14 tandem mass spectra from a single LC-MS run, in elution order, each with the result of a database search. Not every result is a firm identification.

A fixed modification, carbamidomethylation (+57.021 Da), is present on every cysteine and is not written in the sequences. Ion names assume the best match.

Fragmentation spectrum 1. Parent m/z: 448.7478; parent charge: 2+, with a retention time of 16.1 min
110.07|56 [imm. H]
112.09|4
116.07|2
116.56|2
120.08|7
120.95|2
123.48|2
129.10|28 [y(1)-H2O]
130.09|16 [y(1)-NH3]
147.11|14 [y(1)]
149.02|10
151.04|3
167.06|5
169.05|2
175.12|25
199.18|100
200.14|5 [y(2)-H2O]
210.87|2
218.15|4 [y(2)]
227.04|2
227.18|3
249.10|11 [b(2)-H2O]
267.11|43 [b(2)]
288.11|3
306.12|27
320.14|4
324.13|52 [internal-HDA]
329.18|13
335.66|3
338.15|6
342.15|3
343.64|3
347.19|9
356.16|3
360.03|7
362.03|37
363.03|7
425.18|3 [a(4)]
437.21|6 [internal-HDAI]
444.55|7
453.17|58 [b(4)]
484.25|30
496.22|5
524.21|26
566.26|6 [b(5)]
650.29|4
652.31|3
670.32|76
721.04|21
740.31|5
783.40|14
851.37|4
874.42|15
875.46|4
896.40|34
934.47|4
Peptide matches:
1. EHDAILAK (toss-up)
2. EHADILAK (long shot)
These differ by one swap of neighbours.

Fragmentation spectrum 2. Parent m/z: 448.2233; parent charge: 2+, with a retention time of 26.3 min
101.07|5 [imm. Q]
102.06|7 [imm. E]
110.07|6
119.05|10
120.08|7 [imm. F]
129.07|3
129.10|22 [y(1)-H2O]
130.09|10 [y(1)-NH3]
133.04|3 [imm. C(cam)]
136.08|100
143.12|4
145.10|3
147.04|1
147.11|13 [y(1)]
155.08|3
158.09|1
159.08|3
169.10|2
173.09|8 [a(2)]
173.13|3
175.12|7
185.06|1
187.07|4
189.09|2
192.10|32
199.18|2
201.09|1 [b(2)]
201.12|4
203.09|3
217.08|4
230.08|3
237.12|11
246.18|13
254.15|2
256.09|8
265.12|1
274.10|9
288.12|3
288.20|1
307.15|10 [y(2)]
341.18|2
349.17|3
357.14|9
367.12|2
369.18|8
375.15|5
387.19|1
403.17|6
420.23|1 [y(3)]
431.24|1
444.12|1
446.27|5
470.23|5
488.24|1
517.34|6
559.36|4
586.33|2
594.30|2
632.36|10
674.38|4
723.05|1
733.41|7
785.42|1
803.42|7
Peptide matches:
1. AEQFICK (toss-up)

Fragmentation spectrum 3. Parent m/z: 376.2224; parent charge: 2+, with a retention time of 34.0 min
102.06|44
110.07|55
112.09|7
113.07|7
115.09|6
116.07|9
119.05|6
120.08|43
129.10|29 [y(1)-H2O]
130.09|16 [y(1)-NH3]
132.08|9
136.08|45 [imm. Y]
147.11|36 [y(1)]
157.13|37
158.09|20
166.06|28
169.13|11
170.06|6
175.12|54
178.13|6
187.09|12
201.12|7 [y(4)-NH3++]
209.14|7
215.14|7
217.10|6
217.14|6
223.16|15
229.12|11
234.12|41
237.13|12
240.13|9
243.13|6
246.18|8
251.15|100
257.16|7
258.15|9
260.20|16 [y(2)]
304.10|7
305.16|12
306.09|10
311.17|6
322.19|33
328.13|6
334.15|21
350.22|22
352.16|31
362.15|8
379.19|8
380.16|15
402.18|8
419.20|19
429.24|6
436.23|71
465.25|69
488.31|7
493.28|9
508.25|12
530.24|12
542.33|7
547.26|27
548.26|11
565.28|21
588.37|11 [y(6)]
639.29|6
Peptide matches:
1. YGISALK (toss-up)

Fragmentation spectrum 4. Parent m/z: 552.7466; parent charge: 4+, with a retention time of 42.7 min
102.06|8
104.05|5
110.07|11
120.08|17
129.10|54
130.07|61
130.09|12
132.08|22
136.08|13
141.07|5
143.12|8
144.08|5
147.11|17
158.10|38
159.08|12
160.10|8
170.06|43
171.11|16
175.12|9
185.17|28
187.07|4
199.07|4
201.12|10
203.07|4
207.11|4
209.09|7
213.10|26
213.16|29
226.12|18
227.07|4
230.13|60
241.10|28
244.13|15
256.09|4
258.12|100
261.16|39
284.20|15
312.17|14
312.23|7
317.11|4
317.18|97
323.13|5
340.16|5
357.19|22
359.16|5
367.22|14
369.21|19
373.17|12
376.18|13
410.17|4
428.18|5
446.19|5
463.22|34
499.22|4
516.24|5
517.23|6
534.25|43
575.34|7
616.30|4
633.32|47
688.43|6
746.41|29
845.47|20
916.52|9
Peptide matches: unassigned
Several fragments fit a peptide of similar m/z: WAVIVASDNK [z=2] - y(1) 147.11, b(2) 258.12, y(2) 261.16, b(3) 357.19, y(3) 376.18, y(4) 463.22, y(5) 534.25, y(6) 633.32, y(7) 746.41, y(8) 845.47

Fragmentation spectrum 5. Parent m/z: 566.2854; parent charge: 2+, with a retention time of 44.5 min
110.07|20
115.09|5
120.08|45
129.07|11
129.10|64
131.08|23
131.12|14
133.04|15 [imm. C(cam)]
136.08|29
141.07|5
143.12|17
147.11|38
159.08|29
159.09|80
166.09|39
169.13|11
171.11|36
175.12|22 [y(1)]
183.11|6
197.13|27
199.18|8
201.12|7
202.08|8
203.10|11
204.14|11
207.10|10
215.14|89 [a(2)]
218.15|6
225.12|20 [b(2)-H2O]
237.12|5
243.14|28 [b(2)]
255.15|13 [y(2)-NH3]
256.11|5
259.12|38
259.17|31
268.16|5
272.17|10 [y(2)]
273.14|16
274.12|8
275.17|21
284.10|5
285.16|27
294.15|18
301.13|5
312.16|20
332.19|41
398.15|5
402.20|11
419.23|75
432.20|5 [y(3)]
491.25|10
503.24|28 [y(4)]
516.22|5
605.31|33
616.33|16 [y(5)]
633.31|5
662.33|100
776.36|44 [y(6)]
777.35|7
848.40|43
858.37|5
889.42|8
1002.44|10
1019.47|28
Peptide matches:
1. ELICIACPR (very likely)
Monoisotopic mass: 1130.5576 Da; Error: -1.2 ppm; From protein: 4Fe-4S Mo/W bis-MGD-type domain-containing protein (HMPREF9195_01989, A0AA87NKF7); Residues whose order the peaks leave open: E1-L2
Likely interfering peptide: IGNWGWSGGAK [z=2] - y(1) 147.11, b(2) 171.11, y(2) 218.15, y(3) 275.17, b(3) 285.16, y(4) 332.19, y(5) 419.23, y(6) 605.31, y(7) 662.33, y(8) 848.40, y(10) 1019.47

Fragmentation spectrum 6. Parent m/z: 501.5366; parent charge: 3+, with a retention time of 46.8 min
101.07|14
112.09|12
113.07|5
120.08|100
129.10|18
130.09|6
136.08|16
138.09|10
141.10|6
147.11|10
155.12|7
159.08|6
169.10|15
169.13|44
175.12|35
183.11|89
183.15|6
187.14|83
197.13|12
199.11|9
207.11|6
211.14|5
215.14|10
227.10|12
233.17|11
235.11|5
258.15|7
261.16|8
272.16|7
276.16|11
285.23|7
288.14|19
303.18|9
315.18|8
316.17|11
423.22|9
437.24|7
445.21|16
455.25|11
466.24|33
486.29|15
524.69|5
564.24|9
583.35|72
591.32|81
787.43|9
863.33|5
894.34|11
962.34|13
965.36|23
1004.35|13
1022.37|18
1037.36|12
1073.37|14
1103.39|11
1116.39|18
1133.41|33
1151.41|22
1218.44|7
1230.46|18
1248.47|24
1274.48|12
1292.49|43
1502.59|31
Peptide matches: unknown

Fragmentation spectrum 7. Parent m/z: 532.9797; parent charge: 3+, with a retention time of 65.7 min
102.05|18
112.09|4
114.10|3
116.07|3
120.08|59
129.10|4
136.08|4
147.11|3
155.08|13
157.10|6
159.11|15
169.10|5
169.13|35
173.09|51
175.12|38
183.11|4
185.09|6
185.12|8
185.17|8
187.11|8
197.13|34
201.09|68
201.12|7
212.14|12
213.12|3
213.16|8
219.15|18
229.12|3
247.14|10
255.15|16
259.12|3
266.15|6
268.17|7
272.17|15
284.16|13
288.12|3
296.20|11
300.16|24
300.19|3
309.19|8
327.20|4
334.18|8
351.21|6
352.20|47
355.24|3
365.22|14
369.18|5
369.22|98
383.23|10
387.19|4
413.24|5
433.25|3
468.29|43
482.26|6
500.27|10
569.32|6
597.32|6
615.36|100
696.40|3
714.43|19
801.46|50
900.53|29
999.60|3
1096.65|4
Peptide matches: no reliable match

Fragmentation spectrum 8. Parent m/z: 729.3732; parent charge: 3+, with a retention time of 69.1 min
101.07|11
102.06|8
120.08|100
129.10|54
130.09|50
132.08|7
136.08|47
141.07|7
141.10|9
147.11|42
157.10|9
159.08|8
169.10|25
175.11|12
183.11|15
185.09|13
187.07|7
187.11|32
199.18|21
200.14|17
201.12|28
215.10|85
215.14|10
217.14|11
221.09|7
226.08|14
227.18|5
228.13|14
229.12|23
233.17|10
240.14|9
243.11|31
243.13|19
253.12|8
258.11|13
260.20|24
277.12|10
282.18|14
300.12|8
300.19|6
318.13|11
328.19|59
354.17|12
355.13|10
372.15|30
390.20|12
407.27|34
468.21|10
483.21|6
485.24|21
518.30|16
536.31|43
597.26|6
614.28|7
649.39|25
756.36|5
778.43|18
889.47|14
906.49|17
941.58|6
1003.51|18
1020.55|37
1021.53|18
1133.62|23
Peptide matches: no peptide assigned

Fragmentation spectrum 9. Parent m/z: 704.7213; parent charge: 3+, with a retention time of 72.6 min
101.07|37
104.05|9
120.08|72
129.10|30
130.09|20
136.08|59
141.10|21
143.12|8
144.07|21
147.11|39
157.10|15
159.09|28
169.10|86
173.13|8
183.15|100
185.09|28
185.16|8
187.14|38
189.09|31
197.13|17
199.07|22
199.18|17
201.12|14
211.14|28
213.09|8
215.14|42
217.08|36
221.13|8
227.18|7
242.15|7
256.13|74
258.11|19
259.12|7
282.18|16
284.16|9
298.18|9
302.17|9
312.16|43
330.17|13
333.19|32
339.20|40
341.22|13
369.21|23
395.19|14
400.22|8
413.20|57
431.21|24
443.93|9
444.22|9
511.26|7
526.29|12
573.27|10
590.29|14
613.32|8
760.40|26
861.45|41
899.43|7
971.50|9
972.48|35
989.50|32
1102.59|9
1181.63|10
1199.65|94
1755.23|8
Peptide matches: none found
Several fragments fit a peptide of similar m/z: DTITLSPAIPIQTGLQEWK [z=3] - y(1) 147.11, b(2) 217.08, b(3) 330.17, y(2) 333.19, b(4) 431.21, y(4) 590.29, y(6) 760.40, y(7) 861.45, y(8) 989.50, y(9) 1102.59

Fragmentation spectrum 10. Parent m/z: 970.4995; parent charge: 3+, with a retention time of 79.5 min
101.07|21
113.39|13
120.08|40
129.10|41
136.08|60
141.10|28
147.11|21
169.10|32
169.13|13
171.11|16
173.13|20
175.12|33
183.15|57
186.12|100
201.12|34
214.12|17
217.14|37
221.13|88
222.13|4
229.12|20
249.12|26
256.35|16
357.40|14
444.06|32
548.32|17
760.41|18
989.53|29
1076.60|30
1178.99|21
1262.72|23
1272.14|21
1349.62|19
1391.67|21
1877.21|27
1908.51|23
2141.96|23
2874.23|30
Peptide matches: unknown

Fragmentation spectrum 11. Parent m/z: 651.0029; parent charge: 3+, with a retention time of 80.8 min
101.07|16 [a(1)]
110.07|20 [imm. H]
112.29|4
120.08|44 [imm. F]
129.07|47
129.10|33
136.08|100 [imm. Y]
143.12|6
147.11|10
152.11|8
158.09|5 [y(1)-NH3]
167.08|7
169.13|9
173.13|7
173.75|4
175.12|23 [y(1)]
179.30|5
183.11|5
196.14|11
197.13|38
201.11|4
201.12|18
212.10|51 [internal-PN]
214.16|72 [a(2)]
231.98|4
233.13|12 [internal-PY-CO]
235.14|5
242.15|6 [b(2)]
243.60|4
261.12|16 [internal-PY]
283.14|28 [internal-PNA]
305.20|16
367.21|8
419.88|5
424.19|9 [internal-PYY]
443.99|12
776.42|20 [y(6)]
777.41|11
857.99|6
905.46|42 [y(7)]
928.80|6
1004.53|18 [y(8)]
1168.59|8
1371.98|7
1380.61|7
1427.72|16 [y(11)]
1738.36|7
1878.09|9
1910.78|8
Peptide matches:
1. QIPNAPYYVEGFFHLR (very likely)
Monoisotopic mass: 1949.9788 Da; Error: +4.1 ppm; From protein: Chemotaxis protein CheW (HMPREF9195_01884, A0AA87NQJ6); Residues whose order the peaks leave open: Q1-I2, P3-A5, P6-Y8, G11-L15

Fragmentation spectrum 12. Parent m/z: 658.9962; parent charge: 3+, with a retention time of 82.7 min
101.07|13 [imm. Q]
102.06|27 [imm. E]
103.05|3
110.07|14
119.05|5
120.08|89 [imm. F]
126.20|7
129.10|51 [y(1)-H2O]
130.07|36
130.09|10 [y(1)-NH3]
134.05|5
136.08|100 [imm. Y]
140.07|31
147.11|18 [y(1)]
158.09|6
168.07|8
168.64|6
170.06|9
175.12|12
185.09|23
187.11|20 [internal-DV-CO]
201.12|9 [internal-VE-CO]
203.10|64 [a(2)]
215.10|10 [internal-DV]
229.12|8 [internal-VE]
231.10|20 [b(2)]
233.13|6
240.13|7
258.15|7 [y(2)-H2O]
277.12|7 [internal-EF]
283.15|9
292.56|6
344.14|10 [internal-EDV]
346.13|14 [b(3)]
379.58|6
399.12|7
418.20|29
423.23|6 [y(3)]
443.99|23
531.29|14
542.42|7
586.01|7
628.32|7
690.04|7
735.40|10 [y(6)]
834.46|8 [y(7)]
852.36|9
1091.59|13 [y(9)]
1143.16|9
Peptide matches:
1. TEDVEFYEKVIQAFEK (very likely)
Monoisotopic mass: 1973.9622 Da; Error: +2.3 ppm; From protein: Uncharacterized protein (HMPREF9195_01512, A0AA87NTU1); Residues whose order the peaks leave open: T1-E2, V4-Y7, E8-K9, I11-A13, F14-E15

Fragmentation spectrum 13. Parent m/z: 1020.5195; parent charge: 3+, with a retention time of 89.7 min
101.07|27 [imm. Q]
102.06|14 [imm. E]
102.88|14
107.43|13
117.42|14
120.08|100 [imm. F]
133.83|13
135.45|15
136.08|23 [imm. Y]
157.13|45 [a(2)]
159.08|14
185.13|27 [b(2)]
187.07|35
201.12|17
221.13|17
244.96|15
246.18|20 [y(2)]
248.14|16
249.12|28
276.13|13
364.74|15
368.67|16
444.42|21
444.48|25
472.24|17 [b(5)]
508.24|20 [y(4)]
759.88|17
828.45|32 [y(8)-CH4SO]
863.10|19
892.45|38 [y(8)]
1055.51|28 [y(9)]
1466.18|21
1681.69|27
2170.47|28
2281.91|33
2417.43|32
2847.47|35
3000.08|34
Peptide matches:
1. AITDAQFQLVTFQLGEELYGVDIM[+15.9949]DVK (toss-up)

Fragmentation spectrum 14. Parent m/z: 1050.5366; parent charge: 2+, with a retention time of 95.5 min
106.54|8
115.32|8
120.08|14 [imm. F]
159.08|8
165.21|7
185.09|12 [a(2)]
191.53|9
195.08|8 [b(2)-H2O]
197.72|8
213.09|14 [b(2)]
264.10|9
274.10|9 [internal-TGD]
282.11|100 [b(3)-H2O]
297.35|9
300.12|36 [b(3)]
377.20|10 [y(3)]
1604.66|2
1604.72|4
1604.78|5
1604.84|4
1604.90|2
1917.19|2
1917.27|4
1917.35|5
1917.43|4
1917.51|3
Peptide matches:
1. DPSLFGETGDFALLFLTEK (toss-up)

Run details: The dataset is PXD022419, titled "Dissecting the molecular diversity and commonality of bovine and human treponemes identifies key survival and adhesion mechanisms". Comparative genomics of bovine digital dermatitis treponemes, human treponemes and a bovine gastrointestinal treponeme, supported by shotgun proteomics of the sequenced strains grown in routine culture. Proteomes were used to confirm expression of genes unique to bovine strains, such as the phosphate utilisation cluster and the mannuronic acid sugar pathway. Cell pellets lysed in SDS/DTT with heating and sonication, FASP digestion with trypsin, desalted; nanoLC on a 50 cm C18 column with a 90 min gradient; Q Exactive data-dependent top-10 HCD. The sample: material: cell pellet. The proteins were cleaved with trypsin. The instrument was Q Exactive.